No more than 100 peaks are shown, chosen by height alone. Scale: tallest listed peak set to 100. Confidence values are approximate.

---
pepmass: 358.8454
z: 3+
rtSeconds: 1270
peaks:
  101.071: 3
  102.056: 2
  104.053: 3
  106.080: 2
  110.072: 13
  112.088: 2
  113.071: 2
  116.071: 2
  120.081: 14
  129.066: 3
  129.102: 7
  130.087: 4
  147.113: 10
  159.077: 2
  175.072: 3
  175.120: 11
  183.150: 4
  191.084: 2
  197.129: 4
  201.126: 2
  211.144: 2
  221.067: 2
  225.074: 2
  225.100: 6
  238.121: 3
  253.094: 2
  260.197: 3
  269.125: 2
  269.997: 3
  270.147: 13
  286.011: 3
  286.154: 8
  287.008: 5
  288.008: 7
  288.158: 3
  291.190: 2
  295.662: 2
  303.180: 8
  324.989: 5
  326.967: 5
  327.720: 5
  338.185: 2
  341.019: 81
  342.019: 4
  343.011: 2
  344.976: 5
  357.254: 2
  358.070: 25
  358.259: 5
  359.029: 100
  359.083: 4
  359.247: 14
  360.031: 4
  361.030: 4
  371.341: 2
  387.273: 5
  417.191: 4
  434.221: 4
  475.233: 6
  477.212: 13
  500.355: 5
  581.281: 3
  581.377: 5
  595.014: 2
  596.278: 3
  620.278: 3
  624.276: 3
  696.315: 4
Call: QIHDFMQR - confident, 99%
Monoisotopic mass: 1073.5076 Da
Precursor mass error: +6.2 ppm
Cleavages seen: 6 of 7
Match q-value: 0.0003
Source protein: Monoglyceride lipase (YJU3, P28321)
Neutral mass: 1073.514 Da
Peaks accounted for:
imm(F): 120.081
imm(H): 110.072
b4-NH3: 477.212
y1: 175.120
y2: 303.180
y2-NH3: 286.154
y3: 434.221
y5: 696.315
y6^2: 417.191
b5-NH3: 624.276
y4: 581.281
a1: 101.071
imm(M): 104.053
imm(R-NH3): 112.088

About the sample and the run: The specimen is from Saccharomyces cerevisiae. Sample details: material: mitochondria; genotype: fmp40 deletion; method: Orbitrap Exploris 480, DDA positive mode. Protease used: trypsin. The method of fragmentation was HCD.